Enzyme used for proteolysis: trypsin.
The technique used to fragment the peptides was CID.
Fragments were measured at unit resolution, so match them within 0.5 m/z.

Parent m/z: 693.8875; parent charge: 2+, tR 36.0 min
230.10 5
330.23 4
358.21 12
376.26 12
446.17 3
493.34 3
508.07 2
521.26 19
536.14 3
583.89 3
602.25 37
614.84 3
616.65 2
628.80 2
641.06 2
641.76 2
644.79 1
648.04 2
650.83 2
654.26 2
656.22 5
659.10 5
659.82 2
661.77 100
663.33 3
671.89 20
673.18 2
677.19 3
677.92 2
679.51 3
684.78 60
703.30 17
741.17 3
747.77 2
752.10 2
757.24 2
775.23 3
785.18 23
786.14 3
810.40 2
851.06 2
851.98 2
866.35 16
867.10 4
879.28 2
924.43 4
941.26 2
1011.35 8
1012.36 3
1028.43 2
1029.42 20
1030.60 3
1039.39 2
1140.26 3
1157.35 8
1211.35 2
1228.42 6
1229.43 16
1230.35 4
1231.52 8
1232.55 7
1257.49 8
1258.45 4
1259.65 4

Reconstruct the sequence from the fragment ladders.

The precursor appears at m/z 693.8875 with charge 2+; its neutral mass is 1385.760 Da.

y ions, from the C-terminus, starting at water plus a proton (19.018):
y1 376.26: +357.24 = K(+229.16)
y3 602.25: +225.99 = a gap consistent with E + P, or L/I + L/I
y4 703.30: +101.05 = T
y5 866.35: +163.05 = Y
y6 1029.42: +163.07 = Y
Spacing between the final y ion and MH+: 357.35 = Q with the terminal +229.16

b series from the N-terminal end, starting value H+ (1.007):
b1 358.21: +357.20 = Q with the terminal +229.16
b2 521.26: +163.05 = Y
b4 785.18: +263.92 = a gap consistent with T + Y
Taking water and the last b ion from MH+ leaves 583.58 = a gap, left open

The steps fix [TMT6plex]-QYYT[225.99 Da]K[TMT6plex], where a mass stands for residues that they leave open.

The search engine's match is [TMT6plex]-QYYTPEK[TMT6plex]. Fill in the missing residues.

PE accounts for the 225.99 gap (calc. 226.095).
Peptide mass: 1385.760 Da (calculated).

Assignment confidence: near certain
Annotated peaks:
ion	m/z
a1	330.23
b1	358.21
y1	376.26
a2	493.34
b2	521.26
y3	602.25
a3	656.22
precursor-H2O²⁺	684.78
y4	703.30
b4	785.18
b4 M+1	786.14
y5	866.35
y6	1029.42
y6 M+1	1030.60